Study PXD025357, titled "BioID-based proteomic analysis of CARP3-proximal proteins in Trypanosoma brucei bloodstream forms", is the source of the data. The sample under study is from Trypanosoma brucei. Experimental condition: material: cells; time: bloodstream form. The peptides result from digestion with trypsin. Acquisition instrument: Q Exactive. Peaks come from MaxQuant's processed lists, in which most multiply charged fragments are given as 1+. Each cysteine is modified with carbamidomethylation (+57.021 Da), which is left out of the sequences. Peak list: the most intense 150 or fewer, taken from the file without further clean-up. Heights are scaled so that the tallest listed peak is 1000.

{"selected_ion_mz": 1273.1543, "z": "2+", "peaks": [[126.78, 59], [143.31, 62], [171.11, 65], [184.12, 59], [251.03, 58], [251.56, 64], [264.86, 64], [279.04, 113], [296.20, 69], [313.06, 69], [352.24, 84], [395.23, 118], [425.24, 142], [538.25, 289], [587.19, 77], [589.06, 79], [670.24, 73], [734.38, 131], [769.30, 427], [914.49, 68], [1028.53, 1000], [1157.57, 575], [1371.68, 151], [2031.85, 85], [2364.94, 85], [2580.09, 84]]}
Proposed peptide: [Gln->pyro-Glu]-QVEPTPVVEVIDVEPDTLQDAIR, probability 60%; another sequence or form, probability 40%
Measured neutral mass: 2544.294 Da
Peak annotations: 1028.53 is y9, 1157.57 is y10, 538.25 is b5, 1371.68 is y12, 425.24 is int. PVVE, 734.38 is b7, 395.23 is int. PTPV, 296.20 is int. PVV